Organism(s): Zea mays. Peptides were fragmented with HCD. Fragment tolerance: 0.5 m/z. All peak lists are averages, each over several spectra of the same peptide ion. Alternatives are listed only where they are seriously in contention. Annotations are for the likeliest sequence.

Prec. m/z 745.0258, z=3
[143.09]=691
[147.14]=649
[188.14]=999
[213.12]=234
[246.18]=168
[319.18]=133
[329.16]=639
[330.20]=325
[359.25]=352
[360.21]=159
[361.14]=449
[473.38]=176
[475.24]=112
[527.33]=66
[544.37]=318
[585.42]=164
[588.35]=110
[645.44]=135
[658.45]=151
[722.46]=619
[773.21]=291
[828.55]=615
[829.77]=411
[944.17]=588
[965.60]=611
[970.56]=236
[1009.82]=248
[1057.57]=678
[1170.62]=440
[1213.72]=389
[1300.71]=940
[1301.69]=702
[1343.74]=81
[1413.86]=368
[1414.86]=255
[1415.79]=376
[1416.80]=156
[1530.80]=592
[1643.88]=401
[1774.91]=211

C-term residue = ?
Lysine, i.e. K.

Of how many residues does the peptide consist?
The peptide has 20 residues.

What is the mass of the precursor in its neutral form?
2232.056 Da, i.e. (m/z − 1.00728) × 3.

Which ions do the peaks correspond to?
| m/z | ion |
|---|---|
| 147.14 | y1 |
| 359.25 | y3 |
| 828.55 | y8 |
| 965.60 | y9 |
| 1213.72 | y11 |
| 1300.71 | y12 |
| 1413.86 | y13 |
| 773.21 | y14 2+ |
| 944.17 | y17 2+ |
| 1009.82 | y18 2+ |
| 527.33 | y5-H2O |
| 329.16 | b3-H2O |
| 188.14 | a2 |
| 319.18 | a3 |
| 1301.69 | y12 isotope |
| 1414.86 | y13 isotope |

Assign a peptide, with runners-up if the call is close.
NTMIDNMLSTFHALVADDPK, near certain

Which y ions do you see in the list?
y1, y3, y8, y9, y11, y12, y13, y14, y17 and y18.

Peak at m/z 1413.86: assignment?
m/z 1413.86, ion y13, the last 13 residues (LSTFHALVADDPK), charge 1+.

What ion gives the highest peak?
It is a2 at m/z 188.14: the first 2 residues (NT), charge 1+, minus CO.